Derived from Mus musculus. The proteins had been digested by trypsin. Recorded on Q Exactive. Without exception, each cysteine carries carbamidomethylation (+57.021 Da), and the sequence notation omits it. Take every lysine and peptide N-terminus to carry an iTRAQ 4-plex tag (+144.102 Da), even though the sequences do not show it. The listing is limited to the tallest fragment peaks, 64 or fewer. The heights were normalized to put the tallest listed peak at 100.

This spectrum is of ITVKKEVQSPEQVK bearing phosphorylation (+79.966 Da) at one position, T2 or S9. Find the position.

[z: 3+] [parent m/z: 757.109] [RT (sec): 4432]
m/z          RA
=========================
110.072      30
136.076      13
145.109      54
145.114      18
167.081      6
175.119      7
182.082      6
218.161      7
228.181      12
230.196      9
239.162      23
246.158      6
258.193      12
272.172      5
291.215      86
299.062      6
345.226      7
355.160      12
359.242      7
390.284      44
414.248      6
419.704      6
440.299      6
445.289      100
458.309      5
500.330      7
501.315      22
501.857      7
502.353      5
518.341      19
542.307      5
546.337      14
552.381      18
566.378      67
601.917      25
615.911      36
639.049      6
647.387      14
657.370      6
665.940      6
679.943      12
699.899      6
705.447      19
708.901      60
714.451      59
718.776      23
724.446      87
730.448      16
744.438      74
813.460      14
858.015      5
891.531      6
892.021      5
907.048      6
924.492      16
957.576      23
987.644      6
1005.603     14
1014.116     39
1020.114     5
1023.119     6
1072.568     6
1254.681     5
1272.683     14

Putting the modification on S9 matches b6²⁺ at 566.378, b7²⁺ at 615.911 and b8²⁺ at 679.943; putting it on T2 does not. S9 bears the modification, and the peptide is ITVKKEVQS(ph)PEQVK.

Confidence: almost certain
What each peak is: 291.215 is y1; 390.284 is y2; 518.341 is y3; 647.387 is y4; 744.438 is y5; 258.193 is b1; 359.242 is b2; 458.309 is b3; 501.857 is b5²⁺; 566.378 is b6²⁺; 615.911 is b7²⁺; 679.943 is b8²⁺; 500.330 is y3-H2O; 501.315 is y3-NH3; 813.460 is y6-H3PO4; 907.048 is y12-H3PO4²⁺; 957.576 is y13-H3PO4²⁺; 440.299 is b3-H2O; 714.451 is b9-H3PO4²⁺; 891.531 is b12-H3PO4²⁺; 230.196 is a1; 724.446 is prec-H3PO4³⁺; 355.160 is int PEQ; 145.109 is whole tag